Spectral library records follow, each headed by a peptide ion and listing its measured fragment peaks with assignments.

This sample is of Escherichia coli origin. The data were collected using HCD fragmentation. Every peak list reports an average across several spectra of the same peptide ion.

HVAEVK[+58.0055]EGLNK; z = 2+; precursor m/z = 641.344
97.422 3
110.072 62 immonium H
116.064 4
116.175 1
129.102 16 y1-H2O
130.087 3 y1-NH3
138.066 7
147.113 7 y1
164.118 7
175.119 3
186.124 4
192.113 3
209.139 100 a2
226.119 4
237.113 1
237.134 91 b2
237.159 2
244.130 3 y2-NH3
261.155 13 y2
290.161 11 b3-H2O
308.172 5 b3
431.261 9 y4
437.214 7 b4
496.780 3
502.267 3 b9-H2O++
508.289 1 a5
513.275 2
519.780 3
523.289 2
536.282 4 b5
542.291 1 y5-H2O
545.270 3
547.789 3
551.780 3
559.291 3 b10-H2O++
560.303 8 y5
567.796 7
568.791 3
572.321 9
576.801 5
614.316 4
618.342 4
631.850 7
632.338 10 p-H2O++
713.380 2
745.415 9
756.424 2
784.420 5
844.481 9
850.435 4
865.401 2
898.461 5
899.451 3
907.459 3
973.531 9
1020.546 4
1026.551 4
1027.548 7 y9-H2O
1044.338 1
1044.567 81
1044.738 2
1126.604 1 y10-H2O
1135.578 3 b10
1143.638 14
Chance of being right: 0.99